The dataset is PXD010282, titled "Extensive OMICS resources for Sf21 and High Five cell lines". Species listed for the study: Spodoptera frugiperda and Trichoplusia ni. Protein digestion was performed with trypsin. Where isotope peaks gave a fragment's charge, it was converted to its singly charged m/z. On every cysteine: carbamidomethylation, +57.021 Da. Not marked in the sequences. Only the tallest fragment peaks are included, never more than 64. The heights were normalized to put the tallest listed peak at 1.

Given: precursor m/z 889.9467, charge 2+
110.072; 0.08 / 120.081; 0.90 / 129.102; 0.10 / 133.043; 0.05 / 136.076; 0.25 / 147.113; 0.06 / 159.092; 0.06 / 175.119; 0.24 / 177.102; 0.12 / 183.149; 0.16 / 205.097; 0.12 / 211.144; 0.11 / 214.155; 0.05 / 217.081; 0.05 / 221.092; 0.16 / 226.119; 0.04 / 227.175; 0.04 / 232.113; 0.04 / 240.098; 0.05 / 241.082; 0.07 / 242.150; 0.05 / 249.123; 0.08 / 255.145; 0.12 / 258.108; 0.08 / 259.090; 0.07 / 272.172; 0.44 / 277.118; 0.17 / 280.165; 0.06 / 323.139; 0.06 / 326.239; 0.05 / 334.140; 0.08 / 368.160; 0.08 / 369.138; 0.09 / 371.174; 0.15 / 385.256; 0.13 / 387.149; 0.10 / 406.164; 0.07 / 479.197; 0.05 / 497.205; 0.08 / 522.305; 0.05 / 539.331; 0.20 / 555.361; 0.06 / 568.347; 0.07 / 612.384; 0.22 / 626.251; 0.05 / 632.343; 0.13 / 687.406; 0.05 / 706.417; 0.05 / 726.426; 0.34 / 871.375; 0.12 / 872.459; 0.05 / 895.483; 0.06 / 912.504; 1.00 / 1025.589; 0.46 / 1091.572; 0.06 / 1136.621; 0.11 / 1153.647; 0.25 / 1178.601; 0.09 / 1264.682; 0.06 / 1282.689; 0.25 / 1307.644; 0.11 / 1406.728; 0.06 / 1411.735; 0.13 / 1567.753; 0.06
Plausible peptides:
- YGFEEQIWNGGLLPR | near certain
Modified residues: none
Precursor error: +0.0 ppm
Share of listed intensity explained: 77%
Bonds covered: 12 of 14
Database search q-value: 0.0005
From protein: Large ribosomal subunit protein mL51 (LOC118262605, A0A2H1WG06)
Protein's organism: Spodoptera frugiperda
Annotated peaks: 175.119 -> y1; 272.172 -> y2; 385.256 -> y3; 555.361 -> y5; 612.384 -> y6; 726.426 -> y7; 912.504 -> y8; 1025.589 -> y9; 1153.647 -> y10; 1282.689 -> y11; 1411.735 -> y12; 221.092 -> b2; 368.160 -> b3; 497.205 -> b4; 626.251 -> b5; 255.145 -> y2-NH3; 895.483 -> y8-NH3; 1136.621 -> y10-NH3; 1264.682 -> y11-H2O; 479.197 -> b4-H2O; 177.102 -> GF-CO internal; 183.149 -> LP-CO internal; 205.097 -> GF internal; 211.144 -> LP internal; 214.155 -> QI-CO internal; 227.175 -> LL internal; 240.098 -> EQ-H2O internal; 242.150 -> QI internal; 249.123 -> FE-CO internal; 258.108 -> EQ internal; 277.118 -> FE internal; 334.140 -> GFE internal; 369.138 -> EEQ-H2O internal; 387.149 -> EEQ internal; 406.164 -> FEE internal; 120.081 -> Imm-F; 136.076 -> Imm-Y; 159.092 -> Imm-W